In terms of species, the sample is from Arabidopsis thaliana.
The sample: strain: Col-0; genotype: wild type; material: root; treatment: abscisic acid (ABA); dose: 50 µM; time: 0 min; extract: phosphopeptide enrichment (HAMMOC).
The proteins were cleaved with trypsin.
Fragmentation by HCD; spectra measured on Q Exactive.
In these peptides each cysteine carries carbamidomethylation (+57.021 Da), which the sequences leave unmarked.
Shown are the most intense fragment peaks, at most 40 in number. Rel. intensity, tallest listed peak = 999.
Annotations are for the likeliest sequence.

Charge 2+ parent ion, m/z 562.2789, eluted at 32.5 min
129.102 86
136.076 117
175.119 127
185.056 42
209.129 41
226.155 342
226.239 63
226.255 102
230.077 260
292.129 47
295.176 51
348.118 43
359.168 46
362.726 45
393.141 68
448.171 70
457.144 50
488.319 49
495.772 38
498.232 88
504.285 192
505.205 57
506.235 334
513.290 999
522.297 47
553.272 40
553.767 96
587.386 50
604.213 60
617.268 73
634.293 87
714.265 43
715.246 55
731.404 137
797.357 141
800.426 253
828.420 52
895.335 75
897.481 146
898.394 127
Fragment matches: {"p-H3PO4²⁺": 513.290, "b2": 226.155, "y8-H3PO4": 800.426, "y9-H3PO4": 897.481, "y7": 731.404, "y1": 175.119, "p-NH3²⁺": 553.767, "y9²⁺": 498.232, "b3-H3PO4": 295.176, "b2-NH3": 209.129, "p-H2O²⁺": 553.272}
Assignment: KPS[Phospho]GGIESLR [confident]
Observed mass: 1122.543 Da